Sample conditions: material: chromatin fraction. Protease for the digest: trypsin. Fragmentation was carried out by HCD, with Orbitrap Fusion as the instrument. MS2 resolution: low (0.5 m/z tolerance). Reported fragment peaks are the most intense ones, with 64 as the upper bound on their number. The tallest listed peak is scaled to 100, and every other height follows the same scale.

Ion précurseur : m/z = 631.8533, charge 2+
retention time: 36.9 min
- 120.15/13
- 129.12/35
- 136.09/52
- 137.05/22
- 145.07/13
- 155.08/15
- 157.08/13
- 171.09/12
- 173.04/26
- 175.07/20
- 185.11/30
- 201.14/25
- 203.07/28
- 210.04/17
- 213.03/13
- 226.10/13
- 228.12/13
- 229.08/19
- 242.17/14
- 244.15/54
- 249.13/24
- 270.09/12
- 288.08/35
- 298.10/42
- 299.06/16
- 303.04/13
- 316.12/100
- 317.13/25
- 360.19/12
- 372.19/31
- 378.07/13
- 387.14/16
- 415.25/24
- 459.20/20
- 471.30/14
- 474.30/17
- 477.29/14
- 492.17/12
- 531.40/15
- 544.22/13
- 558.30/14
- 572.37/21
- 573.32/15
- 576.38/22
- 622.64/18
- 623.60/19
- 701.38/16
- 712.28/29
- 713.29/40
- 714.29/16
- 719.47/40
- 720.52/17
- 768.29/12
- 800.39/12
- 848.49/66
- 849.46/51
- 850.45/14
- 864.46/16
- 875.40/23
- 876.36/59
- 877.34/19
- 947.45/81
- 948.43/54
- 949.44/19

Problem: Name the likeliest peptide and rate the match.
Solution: SDIVEFTVKPK, probability 99%

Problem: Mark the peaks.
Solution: 244.15 is y2; 372.19 is y3; 471.30 is y4; 572.37 is y5; 719.47 is y6; 360.19 is y6^2+; 848.49 is y7; 947.45 is y8; 474.30 is y8^2+; 203.07 is b2; 316.12 is b3; 415.25 is b4; 544.22 is b5; 129.12 is y1-H2O; 701.38 is y6-H2O; 185.11 is b2-H2O; 298.10 is b3-H2O; 175.07 is a2; 288.08 is a3; 387.14 is a4; 120.15 is imm(F); 720.52 is y6 M+1; 948.43 is y8 M+1

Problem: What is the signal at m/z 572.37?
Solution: The ion at m/z 572.37 is y5, corresponding to the last 5 residues (TVKPK), charge 1+.

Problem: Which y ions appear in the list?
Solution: y2, y3, y4, y5, y6, y7 and y8.

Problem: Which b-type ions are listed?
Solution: b2, b3, b4 and b5.

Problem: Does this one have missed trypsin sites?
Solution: Missed cleavages: none.